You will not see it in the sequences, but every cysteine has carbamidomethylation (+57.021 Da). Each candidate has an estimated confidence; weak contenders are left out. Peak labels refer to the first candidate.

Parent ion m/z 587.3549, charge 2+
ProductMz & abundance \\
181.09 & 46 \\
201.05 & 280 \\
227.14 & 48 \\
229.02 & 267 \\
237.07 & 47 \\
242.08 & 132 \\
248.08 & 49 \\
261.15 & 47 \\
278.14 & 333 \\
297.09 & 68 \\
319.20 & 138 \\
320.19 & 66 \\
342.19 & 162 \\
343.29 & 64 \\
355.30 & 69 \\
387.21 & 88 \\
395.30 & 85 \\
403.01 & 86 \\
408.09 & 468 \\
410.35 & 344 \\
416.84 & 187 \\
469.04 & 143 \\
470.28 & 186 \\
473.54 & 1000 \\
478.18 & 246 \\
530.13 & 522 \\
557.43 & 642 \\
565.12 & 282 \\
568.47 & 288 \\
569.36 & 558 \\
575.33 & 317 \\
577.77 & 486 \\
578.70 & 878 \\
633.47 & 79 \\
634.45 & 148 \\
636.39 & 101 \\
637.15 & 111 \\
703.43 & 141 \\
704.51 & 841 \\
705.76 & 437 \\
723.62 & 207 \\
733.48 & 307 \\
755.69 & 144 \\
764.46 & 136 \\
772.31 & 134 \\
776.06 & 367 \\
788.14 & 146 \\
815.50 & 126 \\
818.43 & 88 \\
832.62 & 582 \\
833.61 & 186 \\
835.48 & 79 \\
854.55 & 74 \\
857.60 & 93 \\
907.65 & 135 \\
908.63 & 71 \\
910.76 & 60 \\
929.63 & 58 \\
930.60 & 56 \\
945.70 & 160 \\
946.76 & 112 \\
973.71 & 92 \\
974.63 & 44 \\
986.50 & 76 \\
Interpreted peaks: y1 +R[Label:13C(6)] at 181.09; y2 +P at 278.14; y3 +K[Label:2H(4)] at 410.35; y4 +F at 557.43; y5 +F at 704.51; y6 +Q at 832.62; y6++ at 416.84; y7 +L at 945.70; y7++ at 473.54; y8++ +L at 530.13; b2 +DL at 229.02; b3 +L at 342.19; b4 +Q at 470.28; b6 +FF at 764.46; y2-NH3 at 261.15; y6-NH3 at 815.50; a2 at 201.05; precursor-H2O++ at 578.70; y6 isotope at 833.61; y7 isotope at 946.76
Proposed peptide: DLLQFFK[Label:2H(4)]PR[Label:13C(6)]
Probability: 99%
Close rivals: n/a
Formula: C50[13C]6H82[2H]4N14O13; Mass error: +0.1 ppm; Explained intensity: 50%; Backbone bonds with an ion: 8 of 8; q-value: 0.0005; Protein: Ubiquitin carboxyl-terminal hydrolase 7 (USP7, Q93009); Location: 863-871; Organism: Homo sapiens; Measured neutral mass: 1172.695 Da

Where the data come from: Sample from Homo sapiens. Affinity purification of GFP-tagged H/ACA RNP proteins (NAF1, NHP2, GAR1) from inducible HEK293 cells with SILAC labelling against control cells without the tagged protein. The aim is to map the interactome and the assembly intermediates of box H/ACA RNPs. Experimental condition: strain: Flp-In T-REx 293; material: cells; time: 3 h induction. Digested with trypsin. Instrument | LTQ Orbitrap Elite. Fragment masses are of low resolution, good to about 0.5 m/z.